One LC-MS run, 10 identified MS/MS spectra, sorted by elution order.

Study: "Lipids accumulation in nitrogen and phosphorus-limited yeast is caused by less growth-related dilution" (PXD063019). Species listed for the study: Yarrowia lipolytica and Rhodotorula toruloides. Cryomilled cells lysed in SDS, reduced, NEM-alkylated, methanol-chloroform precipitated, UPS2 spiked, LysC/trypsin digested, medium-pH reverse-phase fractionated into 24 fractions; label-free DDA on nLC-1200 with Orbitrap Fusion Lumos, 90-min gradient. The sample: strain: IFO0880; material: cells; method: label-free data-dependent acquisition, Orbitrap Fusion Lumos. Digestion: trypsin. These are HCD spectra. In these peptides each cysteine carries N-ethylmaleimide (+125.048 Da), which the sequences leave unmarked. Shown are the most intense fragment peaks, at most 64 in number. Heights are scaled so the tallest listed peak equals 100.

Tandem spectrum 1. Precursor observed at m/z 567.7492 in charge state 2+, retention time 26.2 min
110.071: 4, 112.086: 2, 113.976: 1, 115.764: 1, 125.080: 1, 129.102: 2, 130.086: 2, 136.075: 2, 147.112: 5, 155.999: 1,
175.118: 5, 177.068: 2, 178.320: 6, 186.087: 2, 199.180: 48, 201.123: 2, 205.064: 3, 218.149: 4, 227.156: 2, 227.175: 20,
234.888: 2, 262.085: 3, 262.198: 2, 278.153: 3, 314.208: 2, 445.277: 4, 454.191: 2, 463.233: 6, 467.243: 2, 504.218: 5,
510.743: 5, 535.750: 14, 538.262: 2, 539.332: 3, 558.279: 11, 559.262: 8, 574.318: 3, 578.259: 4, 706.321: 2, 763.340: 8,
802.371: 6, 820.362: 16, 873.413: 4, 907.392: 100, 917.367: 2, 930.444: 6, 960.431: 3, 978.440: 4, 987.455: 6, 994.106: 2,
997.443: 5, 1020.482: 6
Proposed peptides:
1) M(ox)GGACEVQAK: fairly high, 90%
Explained intensity: 17%
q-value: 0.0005
Measured neutral mass: 1133.484 Da
Marked peaks:
110.071: 4 ?, 112.086: 2 ?, 113.976: 1 ?, 115.764: 1 ?, 125.080: 1 ?, 129.102: 2 y1-18, 130.086: 2 y1-17, 136.075: 2 ?, 147.112: 5 y1, 155.999: 1 ?,
175.118: 5 ?, 177.068: 2 a2, 178.320: 6 ?, 186.087: 2 ?, 199.180: 48 ?, 201.123: 2 y2-17, 205.064: 3 b2, 218.149: 4 y2, 227.156: 2 ?, 227.175: 20 ?,
234.888: 2 ?, 262.085: 3 b3, 262.198: 2 ?, 278.153: 3 ?, 314.208: 2 ?, 445.277: 4 y4, 454.191: 2 ?, 463.233: 6 ?, 467.243: 2 ?, 504.218: 5 ?,
510.743: 5 ?, 535.750: 14 prec-64^2+, 538.262: 2 ?, 539.332: 3 ?, 558.279: 11 ?, 559.262: 8 ?, 574.318: 3 y5, 578.259: 4 ?, 706.321: 2 ?, 763.340: 8 ?,
802.371: 6 y6, 820.362: 16 ?, 873.413: 4 y7, 907.392: 100 ?, 917.367: 2 ?, 930.444: 6 ?, 960.431: 3 ?, 978.440: 4 ?, 987.455: 6 y9, 994.106: 2 ?,
997.443: 5 ?, 1020.482: 6 ?

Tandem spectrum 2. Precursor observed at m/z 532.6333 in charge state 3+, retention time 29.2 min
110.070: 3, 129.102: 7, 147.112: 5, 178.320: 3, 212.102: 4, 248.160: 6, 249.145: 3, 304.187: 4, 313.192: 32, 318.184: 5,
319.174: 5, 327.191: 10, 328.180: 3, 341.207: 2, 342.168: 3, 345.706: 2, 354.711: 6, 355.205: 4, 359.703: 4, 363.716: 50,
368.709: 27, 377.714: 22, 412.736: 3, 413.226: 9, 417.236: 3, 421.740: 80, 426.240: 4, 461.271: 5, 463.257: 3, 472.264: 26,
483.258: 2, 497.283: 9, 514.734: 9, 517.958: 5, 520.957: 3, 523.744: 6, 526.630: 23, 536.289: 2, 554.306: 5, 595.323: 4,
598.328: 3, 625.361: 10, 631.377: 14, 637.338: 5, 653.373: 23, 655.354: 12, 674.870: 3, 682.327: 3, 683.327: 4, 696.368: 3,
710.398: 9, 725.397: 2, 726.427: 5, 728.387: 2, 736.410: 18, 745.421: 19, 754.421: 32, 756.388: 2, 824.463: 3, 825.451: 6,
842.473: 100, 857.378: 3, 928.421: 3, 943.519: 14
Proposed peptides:
1) RKPDGVTPNGLNVTK: high, 99%
Explained intensity: 72%
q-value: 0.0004
Measured neutral mass: 1594.878 Da
Marked peaks:
110.070: 3 ?, 129.102: 7 y1-18, 147.112: 5 y1, 178.320: 3 ?, 212.102: 4 int(PN), 248.160: 6 y2, 249.145: 3 b4^2+, 304.187: 4 ?, 313.192: 32 ?, 318.184: 5 b6-18^2+,
319.174: 5 ?, 327.191: 10 b6^2+, 328.180: 3 ?, 341.207: 2 ?, 342.168: 3 ?, 345.706: 2 ?, 354.711: 6 ?, 355.205: 4 ?, 359.703: 4 ?, 363.716: 50 ?,
368.709: 27 b7-18^2+, 377.714: 22 b7^2+, 412.736: 3 y8-18^2+, 413.226: 9 y8-17^2+, 417.236: 3 b8-18^2+, 421.740: 80 y8^2+, 426.240: 4 b8^2+, 461.271: 5 y4, 463.257: 3 y9-18^2+, 472.264: 26 y9^2+,
483.258: 2 b9^2+, 497.283: 9 b4, 514.734: 9 ?, 517.958: 5 ?, 520.957: 3 ?, 523.744: 6 ?, 526.630: 23 prec-18^3+, 536.289: 2 b5-18, 554.306: 5 b5, 595.323: 4 int(PNGLNV),
598.328: 3 ?, 625.361: 10 ?, 631.377: 14 y6, 637.338: 5 ?, 653.373: 23 b6, 655.354: 12 ?, 674.870: 3 b13^2+, 682.327: 3 ?, 683.327: 4 ?, 696.368: 3 ?,
710.398: 9 ?, 725.397: 2 b14^2+, 726.427: 5 a7, 728.387: 2 y7-17, 736.410: 18 b7-18, 745.421: 19 y7, 754.421: 32 b7, 756.388: 2 ?, 824.463: 3 y8-18, 825.451: 6 y8-17,
842.473: 100 y8, 857.378: 3 ?, 928.421: 3 ?, 943.519: 14 y9

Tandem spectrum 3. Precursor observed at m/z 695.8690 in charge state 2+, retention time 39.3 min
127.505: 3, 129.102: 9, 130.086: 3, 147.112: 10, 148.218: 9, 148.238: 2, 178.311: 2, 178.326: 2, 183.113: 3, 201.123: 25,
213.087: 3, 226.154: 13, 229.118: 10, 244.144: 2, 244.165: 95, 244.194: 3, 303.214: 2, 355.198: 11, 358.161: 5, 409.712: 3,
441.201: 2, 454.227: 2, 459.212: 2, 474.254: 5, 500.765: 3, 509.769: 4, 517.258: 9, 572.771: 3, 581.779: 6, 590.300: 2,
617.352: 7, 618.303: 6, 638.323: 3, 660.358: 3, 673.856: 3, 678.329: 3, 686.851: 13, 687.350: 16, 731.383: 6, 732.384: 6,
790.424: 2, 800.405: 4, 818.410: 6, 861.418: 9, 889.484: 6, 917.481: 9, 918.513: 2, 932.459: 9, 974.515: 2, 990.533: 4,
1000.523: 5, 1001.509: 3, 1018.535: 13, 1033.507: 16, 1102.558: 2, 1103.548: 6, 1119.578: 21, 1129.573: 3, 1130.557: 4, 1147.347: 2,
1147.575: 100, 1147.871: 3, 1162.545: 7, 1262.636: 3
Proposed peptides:
1) RFGQELSVTEPK: high, 99%
Explained intensity: 73%
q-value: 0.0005
Measured neutral mass: 1389.723 Da
Marked peaks:
127.505: 3 ?, 129.102: 9 y1-18, 130.086: 3 y1-17, 147.112: 10 y1, 148.218: 9 ?, 148.238: 2 ?, 178.311: 2 ?, 178.326: 2 ?, 183.113: 3 int(LS-18), 201.123: 25 int(LS),
213.087: 3 ?, 226.154: 13 y2-18, 229.118: 10 ?, 244.144: 2 ?, 244.165: 95 y2, 244.194: 3 ?, 303.214: 2 ?, 355.198: 11 y3-18, 358.161: 5 ?, 409.712: 3 b7^2+,
441.201: 2 ?, 454.227: 2 ?, 459.212: 2 ?, 474.254: 5 y4, 500.765: 3 b9-18^2+, 509.769: 4 b9^2+, 517.258: 9 ?, 572.771: 3 ?, 581.779: 6 ?, 590.300: 2 a5,
617.352: 7 ?, 618.303: 6 b5, 638.323: 3 ?, 660.358: 3 y6, 673.856: 3 ?, 678.329: 3 ?, 686.851: 13 prec-18^2+, 687.350: 16 prec-17^2+, 731.383: 6 b6, 732.384: 6 ?,
790.424: 2 a7, 800.405: 4 b7-18, 818.410: 6 b7, 861.418: 9 ?, 889.484: 6 a8, 917.481: 9 b8, 918.513: 2 ?, 932.459: 9 ?, 974.515: 2 ?, 990.533: 4 a9,
1000.523: 5 b9-18, 1001.509: 3 b9-17, 1018.535: 13 b9, 1033.507: 16 ?, 1102.558: 2 ?, 1103.548: 6 ?, 1119.578: 21 a10, 1129.573: 3 b10-18, 1130.557: 4 b10-17, 1147.347: 2 ?,
1147.575: 100 b10, 1147.871: 3 ?, 1162.545: 7 ?, 1262.636: 3 ?

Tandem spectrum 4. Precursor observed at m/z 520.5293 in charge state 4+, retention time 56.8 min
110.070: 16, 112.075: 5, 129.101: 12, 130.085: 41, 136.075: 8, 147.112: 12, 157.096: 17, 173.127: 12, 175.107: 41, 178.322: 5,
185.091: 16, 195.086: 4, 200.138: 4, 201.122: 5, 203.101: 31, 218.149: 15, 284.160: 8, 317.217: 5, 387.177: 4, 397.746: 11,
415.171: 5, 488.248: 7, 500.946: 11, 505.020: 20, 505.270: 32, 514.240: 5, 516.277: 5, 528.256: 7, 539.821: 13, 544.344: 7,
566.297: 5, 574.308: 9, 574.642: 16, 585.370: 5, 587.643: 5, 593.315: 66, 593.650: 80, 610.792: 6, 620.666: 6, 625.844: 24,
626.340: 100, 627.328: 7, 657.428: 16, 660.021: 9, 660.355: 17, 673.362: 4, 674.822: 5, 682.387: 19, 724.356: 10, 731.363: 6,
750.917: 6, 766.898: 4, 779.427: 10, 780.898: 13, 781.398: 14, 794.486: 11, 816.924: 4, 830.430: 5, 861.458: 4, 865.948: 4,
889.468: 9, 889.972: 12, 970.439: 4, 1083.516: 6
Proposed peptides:
1) TTVGYGHIGDGNLHINIVAK: high, 99%
Explained intensity: 76%
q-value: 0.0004
Measured neutral mass: 2078.088 Da
Marked peaks:
110.070: 16 immonium H, 112.075: 5 ?, 129.101: 12 y1-18, 130.085: 41 y1-17, 136.075: 8 immonium Y, 147.112: 12 y1, 157.096: 17 int(VG), 173.127: 12 ?, 175.107: 41 a2, 178.322: 5 ?,
185.091: 16 b2-18, 195.086: 4 int(GH), 200.138: 4 y2-18, 201.122: 5 y2-17, 203.101: 31 b2, 218.149: 15 y2, 284.160: 8 b3-18, 317.217: 5 y3, 387.177: 4 ?, 397.746: 11 y7^2+,
415.171: 5 int(GYGH), 488.248: 7 ?, 500.946: 11 y14^3+, 505.020: 20 ?, 505.270: 32 ?, 514.240: 5 ?, 516.277: 5 prec-17^4+, 528.256: 7 ?, 539.821: 13 y10^2+, 544.344: 7 y5,
566.297: 5 ?, 574.308: 9 y16^3+, 574.642: 16 y16^3+ 13C, 585.370: 5 ?, 587.643: 5 ?, 593.315: 66 y17^3+, 593.650: 80 y17^3+ 13C, 610.792: 6 ?, 620.666: 6 ?, 625.844: 24 y12^2+,
626.340: 100 y18^3+, 627.328: 7 ?, 657.428: 16 y6, 660.021: 9 y19^3+, 660.355: 17 y19^3+ 13C, 673.362: 4 ?, 674.822: 5 ?, 682.387: 19 y13^2+, 724.356: 10 ?, 731.363: 6 ?,
750.917: 6 y14^2+, 766.898: 4 ?, 779.427: 10 y15^2+, 780.898: 13 ?, 781.398: 14 ?, 794.486: 11 y7, 816.924: 4 ?, 830.430: 5 ?, 861.458: 4 ?, 865.948: 4 ?,
889.468: 9 y17^2+, 889.972: 12 y17^2+ 13C, 970.439: 4 ?, 1083.516: 6 ?

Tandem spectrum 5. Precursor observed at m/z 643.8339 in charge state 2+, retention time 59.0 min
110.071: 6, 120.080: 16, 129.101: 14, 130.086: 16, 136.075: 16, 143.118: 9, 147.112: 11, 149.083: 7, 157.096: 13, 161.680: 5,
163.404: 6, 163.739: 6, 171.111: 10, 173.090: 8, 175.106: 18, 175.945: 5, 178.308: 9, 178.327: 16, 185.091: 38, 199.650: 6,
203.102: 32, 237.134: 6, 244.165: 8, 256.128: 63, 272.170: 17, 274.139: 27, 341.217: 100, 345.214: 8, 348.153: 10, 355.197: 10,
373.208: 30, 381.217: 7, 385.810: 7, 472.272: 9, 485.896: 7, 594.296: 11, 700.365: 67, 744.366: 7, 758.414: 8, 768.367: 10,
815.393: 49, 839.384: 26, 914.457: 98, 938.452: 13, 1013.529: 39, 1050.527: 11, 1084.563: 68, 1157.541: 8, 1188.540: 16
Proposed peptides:
1) TTAVVDPFDPPK: high, 99%
Explained intensity: 74%
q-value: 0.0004
Measured neutral mass: 1285.653 Da
Marked peaks:
110.071: 6 ?, 120.080: 16 immonium F, 129.101: 14 y1-18, 130.086: 16 y1-17, 136.075: 16 ?, 143.118: 9 int(AV-28), 147.112: 11 y1, 149.083: 7 ?, 157.096: 13 ?, 161.680: 5 ?,
163.404: 6 ?, 163.739: 6 ?, 171.111: 10 int(AV), 173.090: 8 int(TA), 175.106: 18 a2, 175.945: 5 ?, 178.308: 9 ?, 178.327: 16 ?, 185.091: 38 b2-18, 199.650: 6 ?,
203.102: 32 b2, 237.134: 6 ?, 244.165: 8 y2, 256.128: 63 b3-18, 272.170: 17 ?, 274.139: 27 b3, 341.217: 100 y3, 345.214: 8 a4, 348.153: 10 ?, 355.197: 10 b4-18,
373.208: 30 b4, 381.217: 7 ?, 385.810: 7 ?, 472.272: 9 b5, 485.896: 7 ?, 594.296: 11 ?, 700.365: 67 y6, 744.366: 7 ?, 758.414: 8 ?, 768.367: 10 ?,
815.393: 49 y7, 839.384: 26 ?, 914.457: 98 y8, 938.452: 13 ?, 1013.529: 39 y9, 1050.527: 11 ?, 1084.563: 68 y10, 1157.541: 8 ?, 1188.540: 16 ?

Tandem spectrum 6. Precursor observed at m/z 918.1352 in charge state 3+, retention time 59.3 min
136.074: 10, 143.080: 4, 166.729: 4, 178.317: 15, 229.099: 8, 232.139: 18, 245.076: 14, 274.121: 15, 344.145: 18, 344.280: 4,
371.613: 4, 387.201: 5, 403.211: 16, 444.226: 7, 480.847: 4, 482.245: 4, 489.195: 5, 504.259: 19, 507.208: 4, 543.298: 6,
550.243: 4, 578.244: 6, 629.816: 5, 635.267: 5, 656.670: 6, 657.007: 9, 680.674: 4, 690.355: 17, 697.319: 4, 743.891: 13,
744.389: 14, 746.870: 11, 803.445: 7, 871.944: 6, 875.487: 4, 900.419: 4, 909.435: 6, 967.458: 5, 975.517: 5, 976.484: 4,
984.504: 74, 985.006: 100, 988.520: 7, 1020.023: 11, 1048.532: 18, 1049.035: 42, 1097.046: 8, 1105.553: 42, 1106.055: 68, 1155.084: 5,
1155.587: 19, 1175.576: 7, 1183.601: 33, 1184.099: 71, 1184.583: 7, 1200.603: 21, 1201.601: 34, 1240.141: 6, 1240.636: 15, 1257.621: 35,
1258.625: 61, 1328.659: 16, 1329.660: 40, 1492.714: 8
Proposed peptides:
1) AAMLGVNGAPQQQPQVATGVSFRPDGR: fairly high, 90%
Explained intensity: 54%
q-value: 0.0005
Measured neutral mass: 2751.384 Da
Marked peaks:
136.074: 10 ?, 143.080: 4 b2, 166.729: 4 ?, 178.317: 15 ?, 229.099: 8 ?, 232.139: 18 y2, 245.076: 14 ?, 274.121: 15 b3, 344.145: 18 ?, 344.280: 4 ?,
371.613: 4 ?, 387.201: 5 b4, 403.211: 16 ?, 444.226: 7 b5, 480.847: 4 ?, 482.245: 4 ?, 489.195: 5 ?, 504.259: 19 ?, 507.208: 4 ?, 543.298: 6 b6,
550.243: 4 ?, 578.244: 6 ?, 629.816: 5 ?, 635.267: 5 ?, 656.670: 6 ?, 657.007: 9 ?, 680.674: 4 ?, 690.355: 17 ?, 697.319: 4 ?, 743.891: 13 y14^2+,
744.389: 14 y14^2+ 13C, 746.870: 11 ?, 803.445: 7 ?, 871.944: 6 y16^2+, 875.487: 4 ?, 900.419: 4 ?, 909.435: 6 ?, 967.458: 5 ?, 975.517: 5 ?, 976.484: 4 ?,
984.504: 74 y18^2+, 985.006: 100 y18^2+ 13C, 988.520: 7 ?, 1020.023: 11 y19^2+, 1048.532: 18 y20^2+, 1049.035: 42 y20^2+ 13C, 1097.046: 8 y21-17^2+, 1105.553: 42 y21^2+, 1106.055: 68 y21^2+ 13C, 1155.084: 5 b23^2+,
1155.587: 19 ?, 1175.576: 7 ?, 1183.601: 33 y23^2+, 1184.099: 71 y23^2+ 13C, 1184.583: 7 ?, 1200.603: 21 ?, 1201.601: 34 ?, 1240.141: 6 y24^2+, 1240.636: 15 y24^2+ 13C, 1257.621: 35 ?,
1258.625: 61 ?, 1328.659: 16 ?, 1329.660: 40 ?, 1492.714: 8 ?

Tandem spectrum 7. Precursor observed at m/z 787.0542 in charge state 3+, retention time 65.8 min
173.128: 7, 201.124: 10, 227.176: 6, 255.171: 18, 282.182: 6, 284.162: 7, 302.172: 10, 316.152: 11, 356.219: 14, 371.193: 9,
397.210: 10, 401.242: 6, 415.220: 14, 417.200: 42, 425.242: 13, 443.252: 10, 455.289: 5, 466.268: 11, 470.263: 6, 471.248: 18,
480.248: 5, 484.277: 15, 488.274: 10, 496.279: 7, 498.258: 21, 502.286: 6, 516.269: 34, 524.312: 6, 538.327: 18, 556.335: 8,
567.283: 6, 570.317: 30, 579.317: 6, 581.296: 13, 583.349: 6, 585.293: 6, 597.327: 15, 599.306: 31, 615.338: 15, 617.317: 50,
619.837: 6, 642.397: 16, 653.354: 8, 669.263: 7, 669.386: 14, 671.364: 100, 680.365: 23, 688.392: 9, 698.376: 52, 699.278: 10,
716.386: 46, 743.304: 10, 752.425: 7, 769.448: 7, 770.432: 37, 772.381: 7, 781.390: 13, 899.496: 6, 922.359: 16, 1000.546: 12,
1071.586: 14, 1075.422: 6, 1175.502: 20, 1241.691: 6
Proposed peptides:
1) CHLNTCPVGIATQEPELRK: fairly high, 90%
Explained intensity: 10%
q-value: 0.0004
Measured neutral mass: 2358.141 Da
Marked peaks:
173.128: 7 ?, 201.124: 10 ?, 227.176: 6 ?, 255.171: 18 ?, 282.182: 6 ?, 284.162: 7 ?, 302.172: 10 ?, 316.152: 11 ?, 356.219: 14 ?, 371.193: 9 ?,
397.210: 10 ?, 401.242: 6 ?, 415.220: 14 ?, 417.200: 42 ?, 425.242: 13 ?, 443.252: 10 ?, 455.289: 5 ?, 466.268: 11 ?, 470.263: 6 ?, 471.248: 18 ?,
480.248: 5 ?, 484.277: 15 ?, 488.274: 10 ?, 496.279: 7 ?, 498.258: 21 ?, 502.286: 6 ?, 516.269: 34 ?, 524.312: 6 ?, 538.327: 18 ?, 556.335: 8 ?,
567.283: 6 ?, 570.317: 30 ?, 579.317: 6 ?, 581.296: 13 ?, 583.349: 6 ?, 585.293: 6 ?, 597.327: 15 ?, 599.306: 31 ?, 615.338: 15 ?, 617.317: 50 ?,
619.837: 6 ?, 642.397: 16 y5, 653.354: 8 ?, 669.263: 7 ?, 669.386: 14 ?, 671.364: 100 ?, 680.365: 23 ?, 688.392: 9 ?, 698.376: 52 ?, 699.278: 10 ?,
716.386: 46 ?, 743.304: 10 ?, 752.425: 7 ?, 769.448: 7 ?, 770.432: 37 ?, 772.381: 7 ?, 781.390: 13 prec-17^3+, 899.496: 6 y7, 922.359: 16 b6, 1000.546: 12 y8,
1071.586: 14 y9, 1075.422: 6 ?, 1175.502: 20 b9, 1241.691: 6 y11

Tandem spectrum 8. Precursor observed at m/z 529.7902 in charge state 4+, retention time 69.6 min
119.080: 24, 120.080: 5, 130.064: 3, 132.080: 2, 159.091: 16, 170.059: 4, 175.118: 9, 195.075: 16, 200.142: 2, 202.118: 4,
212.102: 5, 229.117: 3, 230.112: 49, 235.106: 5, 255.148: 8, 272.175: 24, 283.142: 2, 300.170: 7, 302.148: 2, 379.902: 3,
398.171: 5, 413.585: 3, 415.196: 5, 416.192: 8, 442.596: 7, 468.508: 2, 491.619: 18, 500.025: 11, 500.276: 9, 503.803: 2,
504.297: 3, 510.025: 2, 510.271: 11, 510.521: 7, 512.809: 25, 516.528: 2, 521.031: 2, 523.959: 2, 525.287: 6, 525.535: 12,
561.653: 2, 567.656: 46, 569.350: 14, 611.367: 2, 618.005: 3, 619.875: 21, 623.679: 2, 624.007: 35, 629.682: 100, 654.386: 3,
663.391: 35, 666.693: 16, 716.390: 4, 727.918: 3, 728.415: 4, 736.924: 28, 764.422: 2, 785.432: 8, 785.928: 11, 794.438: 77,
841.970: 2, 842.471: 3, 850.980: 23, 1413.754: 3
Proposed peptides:
1) TQWLDFSTLGNRPLVGRR: high, 99%
Explained intensity: 76%
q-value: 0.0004
Measured neutral mass: 2115.132 Da
Marked peaks:
119.080: 24 ?, 120.080: 5 immonium F, 130.064: 3 ?, 132.080: 2 ?, 159.091: 16 immonium W, 170.059: 4 ?, 175.118: 9 y1, 195.075: 16 ?, 200.142: 2 ?, 202.118: 4 a2,
212.102: 5 b2-18, 229.117: 3 int(LD), 230.112: 49 b2, 235.106: 5 int(FS), 255.148: 8 ?, 272.175: 24 int(WL-28), 283.142: 2 ?, 300.170: 7 int(WL), 302.148: 2 ?, 379.902: 3 y10^3+,
398.171: 5 ?, 413.585: 3 y11^3+, 415.196: 5 int(WLD), 416.192: 8 b3, 442.596: 7 y12^3+, 468.508: 2 ?, 491.619: 18 y13^3+, 500.025: 11 ?, 500.276: 9 ?, 503.803: 2 ?,
504.297: 3 y9-17^2+, 510.025: 2 ?, 510.271: 11 ?, 510.521: 7 ?, 512.809: 25 y9^2+, 516.528: 2 ?, 521.031: 2 ?, 523.959: 2 ?, 525.287: 6 prec-18^4+, 525.535: 12 prec-17^4+,
561.653: 2 ?, 567.656: 46 y15^3+, 569.350: 14 y10^2+, 611.367: 2 y11-17^2+, 618.005: 3 ?, 619.875: 21 y11^2+, 623.679: 2 ?, 624.007: 35 ?, 629.682: 100 y16^3+, 654.386: 3 y12-18^2+,
663.391: 35 y12^2+, 666.693: 16 ?, 716.390: 4 ?, 727.918: 3 y13-18^2+, 728.415: 4 y13-17^2+, 736.924: 28 y13^2+, 764.422: 2 ?, 785.432: 8 y14-18^2+, 785.928: 11 y14-17^2+, 794.438: 77 y14^2+,
841.970: 2 y15-18^2+, 842.471: 3 y15-17^2+, 850.980: 23 y15^2+, 1413.754: 3 ?

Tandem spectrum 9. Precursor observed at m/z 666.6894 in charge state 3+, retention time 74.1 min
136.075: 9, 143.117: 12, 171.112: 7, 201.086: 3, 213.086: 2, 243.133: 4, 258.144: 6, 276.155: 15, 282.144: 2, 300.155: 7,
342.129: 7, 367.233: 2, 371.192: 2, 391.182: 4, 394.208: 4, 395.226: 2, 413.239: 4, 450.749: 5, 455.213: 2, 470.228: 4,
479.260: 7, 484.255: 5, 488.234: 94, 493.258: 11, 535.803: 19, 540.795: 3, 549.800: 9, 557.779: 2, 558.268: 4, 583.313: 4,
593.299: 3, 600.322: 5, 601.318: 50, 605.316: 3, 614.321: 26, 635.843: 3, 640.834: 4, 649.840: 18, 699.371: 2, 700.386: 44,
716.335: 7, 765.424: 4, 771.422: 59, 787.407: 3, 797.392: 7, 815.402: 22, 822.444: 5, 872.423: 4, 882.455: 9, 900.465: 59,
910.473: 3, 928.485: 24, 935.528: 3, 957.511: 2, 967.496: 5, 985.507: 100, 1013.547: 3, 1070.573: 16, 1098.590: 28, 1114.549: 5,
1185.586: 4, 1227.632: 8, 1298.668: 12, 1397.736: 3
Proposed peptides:
1) YGSLHGTVLGIEAVLPDEK: high, 99%
Explained intensity: 91%
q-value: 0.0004
Measured neutral mass: 1997.046 Da
Marked peaks:
136.075: 9 immonium Y, 143.117: 12 int(LG-28), 171.112: 7 int(LG), 201.086: 3 int(EA), 213.086: 2 int(PD), 243.133: 4 int(IE), 258.144: 6 y2-18, 276.155: 15 y2, 282.144: 2 int(GIE-18), 300.155: 7 int(GIE),
342.129: 7 int(PDE), 367.233: 2 ?, 371.192: 2 int(GIEA), 391.182: 4 y3, 394.208: 4 ?, 395.226: 2 ?, 413.239: 4 int(LGIE), 450.749: 5 ?, 455.213: 2 int(LPDE), 470.228: 4 y4-18,
479.260: 7 ?, 484.255: 5 b10-18^2+, 488.234: 94 y4, 493.258: 11 b10^2+, 535.803: 19 ?, 540.795: 3 b11-18^2+, 549.800: 9 b11^2+, 557.779: 2 ?, 558.268: 4 b5, 583.313: 4 y5-18,
593.299: 3 ?, 600.322: 5 ?, 601.318: 50 y5, 605.316: 3 b12-18^2+, 614.321: 26 b12^2+, 635.843: 3 ?, 640.834: 4 b13-18^2+, 649.840: 18 b13^2+, 699.371: 2 b14^2+, 700.386: 44 y6,
716.335: 7 b7, 765.424: 4 ?, 771.422: 59 y7, 787.407: 3 a8, 797.392: 7 b8-18, 815.402: 22 b8, 822.444: 5 ?, 872.423: 4 ?, 882.455: 9 y8-18, 900.465: 59 y8,
910.473: 3 b9-18, 928.485: 24 b9, 935.528: 3 ?, 957.511: 2 a10, 967.496: 5 b10-18, 985.507: 100 b10, 1013.547: 3 y9, 1070.573: 16 y10, 1098.590: 28 b11, 1114.549: 5 ?,
1185.586: 4 ?, 1227.632: 8 b12, 1298.668: 12 b13, 1397.736: 3 b14

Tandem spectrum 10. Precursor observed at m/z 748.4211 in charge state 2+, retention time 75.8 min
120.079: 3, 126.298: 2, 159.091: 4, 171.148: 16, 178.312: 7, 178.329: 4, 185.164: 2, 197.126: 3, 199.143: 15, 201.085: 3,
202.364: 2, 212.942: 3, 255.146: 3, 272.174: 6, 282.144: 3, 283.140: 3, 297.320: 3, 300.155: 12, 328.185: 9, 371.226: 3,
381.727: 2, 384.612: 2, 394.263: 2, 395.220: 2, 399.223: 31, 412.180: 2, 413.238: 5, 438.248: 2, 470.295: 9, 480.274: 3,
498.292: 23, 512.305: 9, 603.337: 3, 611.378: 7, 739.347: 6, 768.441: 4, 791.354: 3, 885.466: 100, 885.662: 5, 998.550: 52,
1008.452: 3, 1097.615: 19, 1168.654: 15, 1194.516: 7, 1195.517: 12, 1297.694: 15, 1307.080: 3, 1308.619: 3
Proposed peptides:
1) VVEAVIPANLLDDK: fairly high, 90%
Explained intensity: 76%
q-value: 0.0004
Measured neutral mass: 1494.828 Da
Marked peaks:
120.079: 3 ?, 126.298: 2 ?, 159.091: 4 ?, 171.148: 16 a2, 178.312: 7 ?, 178.329: 4 ?, 185.164: 2 ?, 197.126: 3 ?, 199.143: 15 b2, 201.085: 3 int(EA),
202.364: 2 ?, 212.942: 3 ?, 255.146: 3 ?, 272.174: 6 ?, 282.144: 3 int(VEA-18), 283.140: 3 int(PAN), 297.320: 3 ?, 300.155: 12 int(VEA), 328.185: 9 b3, 371.226: 3 a4,
381.727: 2 ?, 384.612: 2 ?, 394.263: 2 ?, 395.220: 2 ?, 399.223: 31 b4, 412.180: 2 ?, 413.238: 5 int(EAVI), 438.248: 2 ?, 470.295: 9 a5, 480.274: 3 b5-18,
498.292: 23 b5, 512.305: 9 ?, 603.337: 3 y5, 611.378: 7 b6, 739.347: 6 ?, 768.441: 4 ?, 791.354: 3 ?, 885.466: 100 y8, 885.662: 5 ?, 998.550: 52 y9,
1008.452: 3 ?, 1097.615: 19 y10, 1168.654: 15 y11, 1194.516: 7 ?, 1195.517: 12 ?, 1297.694: 15 y12, 1307.080: 3 ?, 1308.619: 3 ?